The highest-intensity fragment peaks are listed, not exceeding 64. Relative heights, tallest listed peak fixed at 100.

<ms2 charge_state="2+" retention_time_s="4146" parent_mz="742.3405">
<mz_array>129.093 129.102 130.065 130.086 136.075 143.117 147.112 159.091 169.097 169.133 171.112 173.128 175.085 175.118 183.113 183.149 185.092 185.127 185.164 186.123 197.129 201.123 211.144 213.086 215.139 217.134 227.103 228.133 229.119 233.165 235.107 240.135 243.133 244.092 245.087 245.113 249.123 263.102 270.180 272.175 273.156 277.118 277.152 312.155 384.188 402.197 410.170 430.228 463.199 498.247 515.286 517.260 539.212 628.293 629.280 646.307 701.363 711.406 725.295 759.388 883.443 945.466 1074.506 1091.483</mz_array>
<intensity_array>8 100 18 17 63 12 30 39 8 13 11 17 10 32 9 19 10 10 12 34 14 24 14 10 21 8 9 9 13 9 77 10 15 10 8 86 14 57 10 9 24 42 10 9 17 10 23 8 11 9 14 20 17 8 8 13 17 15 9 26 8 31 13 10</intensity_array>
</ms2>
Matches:
1) DFFEWLESGKPE (confident)
Theoretical neutral mass: 1482.6667 Da | Explained intensity: 38% | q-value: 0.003 | Measured neutral mass: 1482.666 Da | Order taken from the database: D1-F2, G9-K10, P11-E12
Matched peaks: 245.113: y2 | 235.107: a2 | 263.102: b2 | 159.091: imm W | 945.466: y8 | 759.388: y7 | 273.156: internal SGK | 410.170: b3 | 517.260: y5 | 539.212: b4 | 1074.506: y9 | 646.307: y6 | 463.199: internal FEW | 402.197: internal ESGK | 725.295: b5 | 227.103: y2-H2O | 430.228: y4 | 628.293: y6-H2O | 629.280: y6-NH3

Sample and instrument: Coral skeleton with tissue was lysed in 5% SDS by brushing and tip sonication, then reduced (DTT), alkylated (CAA) and trypsin-digested on micro S-traps; label-free bottom-up LC-MS/MS on an Orbitrap Fusion Lumos. Experimental condition: organism: Meandrina meandrites; material: coral nubbin (tissue with skeleton). The enzyme used for digestion was trypsin. The instrument was Orbitrap Fusion Lumos.